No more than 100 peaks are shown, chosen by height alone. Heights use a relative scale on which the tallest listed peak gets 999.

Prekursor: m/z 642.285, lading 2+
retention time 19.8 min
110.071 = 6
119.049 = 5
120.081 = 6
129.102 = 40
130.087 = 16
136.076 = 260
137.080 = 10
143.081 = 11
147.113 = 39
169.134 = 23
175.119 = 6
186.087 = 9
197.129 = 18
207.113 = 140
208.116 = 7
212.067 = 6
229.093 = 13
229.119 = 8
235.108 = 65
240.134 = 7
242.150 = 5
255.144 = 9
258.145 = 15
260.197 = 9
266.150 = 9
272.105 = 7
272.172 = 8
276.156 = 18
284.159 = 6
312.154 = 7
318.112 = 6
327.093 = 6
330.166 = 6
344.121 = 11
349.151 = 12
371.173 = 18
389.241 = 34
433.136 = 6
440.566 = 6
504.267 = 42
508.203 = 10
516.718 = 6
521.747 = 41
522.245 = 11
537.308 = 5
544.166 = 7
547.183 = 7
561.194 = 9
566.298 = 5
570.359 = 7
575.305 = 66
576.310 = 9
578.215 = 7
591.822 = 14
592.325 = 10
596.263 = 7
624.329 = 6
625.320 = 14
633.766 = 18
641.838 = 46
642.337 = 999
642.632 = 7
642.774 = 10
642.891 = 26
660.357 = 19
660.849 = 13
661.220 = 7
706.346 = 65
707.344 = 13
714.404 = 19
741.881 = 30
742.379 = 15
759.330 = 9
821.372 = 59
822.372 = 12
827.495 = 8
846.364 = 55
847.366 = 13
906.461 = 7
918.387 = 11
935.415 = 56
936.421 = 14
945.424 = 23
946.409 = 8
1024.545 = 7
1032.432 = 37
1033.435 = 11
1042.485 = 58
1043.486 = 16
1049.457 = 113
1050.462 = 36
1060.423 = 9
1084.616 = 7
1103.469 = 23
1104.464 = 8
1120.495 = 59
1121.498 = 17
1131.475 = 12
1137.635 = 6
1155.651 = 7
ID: YANNDMADLEK (99%)
Modifications: none
Explained intensity: 44%
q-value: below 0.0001
Organism: Cellulophaga lytica
Measured neutral mass: 1282.555 Da
Residues the ladder does not order: none
Fragment ions:
ion	m/z
y1-H2O	129.102
y1-NH3	130.087
imm Y	136.076
imm Y iso1	137.080
y1	147.113
internal AN	186.087
a2	207.113
a2 iso1	208.116
internal NN	229.093
internal DL	229.119
b2	235.108
y2-H2O	258.145
y2	276.156
internal DMA	318.112
internal NND	344.121
b3	349.151
y3	389.241
internal DMAD	433.136
y4	504.267
y9-NH3 2+	516.718
b5-NH3	561.194
y5	575.305
y5 iso1	576.310
parent-NH3 2+	633.766
y6	706.346
y6 iso1	707.344
y7	821.372
y7 iso1	822.372
y8-NH3	918.387
y8	935.415
y8 iso1	936.421
y9-NH3	1032.432
y9-NH3 iso1	1033.435
y9	1049.457
y9 iso1	1050.462
y10-NH3	1103.469
y10-NH3 iso1	1104.464
y10	1120.495
y10 iso1	1121.498
Looks chimeric with: AAVPVSYGDNYK/2 at m/z 642.32, with b2 143.081, b3 242.150, y6 759.330, y7 846.364, y9 1042.485

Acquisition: Species listed for the study: Cellulophaga lytica and Pseudosulfitobacter pseudonitzschiae. Sample conditions: material: cells from agar colonies; medium: RMAR agar (1.2% agar). Enzymatic digestion was performed using trypsin. Instrument and fragmentation method: Orbitrap Exploris 480, HCD.